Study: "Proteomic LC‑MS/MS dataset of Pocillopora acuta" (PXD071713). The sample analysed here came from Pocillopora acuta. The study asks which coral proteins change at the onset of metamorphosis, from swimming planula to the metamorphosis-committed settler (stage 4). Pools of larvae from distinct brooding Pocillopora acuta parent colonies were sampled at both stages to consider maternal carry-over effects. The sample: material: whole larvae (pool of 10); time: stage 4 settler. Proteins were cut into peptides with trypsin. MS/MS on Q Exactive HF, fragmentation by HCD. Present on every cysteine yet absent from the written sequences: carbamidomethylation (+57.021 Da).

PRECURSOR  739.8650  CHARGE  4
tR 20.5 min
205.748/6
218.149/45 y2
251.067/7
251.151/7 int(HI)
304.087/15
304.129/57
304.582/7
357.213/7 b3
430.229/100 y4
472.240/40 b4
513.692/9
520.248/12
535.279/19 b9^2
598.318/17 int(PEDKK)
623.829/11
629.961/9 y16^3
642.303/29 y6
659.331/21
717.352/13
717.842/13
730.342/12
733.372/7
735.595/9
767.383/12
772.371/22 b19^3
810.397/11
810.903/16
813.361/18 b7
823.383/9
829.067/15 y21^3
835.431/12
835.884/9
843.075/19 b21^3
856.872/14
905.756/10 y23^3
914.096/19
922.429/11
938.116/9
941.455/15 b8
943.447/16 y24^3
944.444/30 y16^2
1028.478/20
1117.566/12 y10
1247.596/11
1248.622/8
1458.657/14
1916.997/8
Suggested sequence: KIDDPEDKKPEDWDKPQHIPDPDAK - 0.90
PTMs: none; Mass error: +2.0 ppm; Matched intensity: 53%; Bond coverage: 11 of 24; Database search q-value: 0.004; Order taken from the database: P5-D7, P10-K15, P16-I19, P20-D21, P22-D23, A24-K25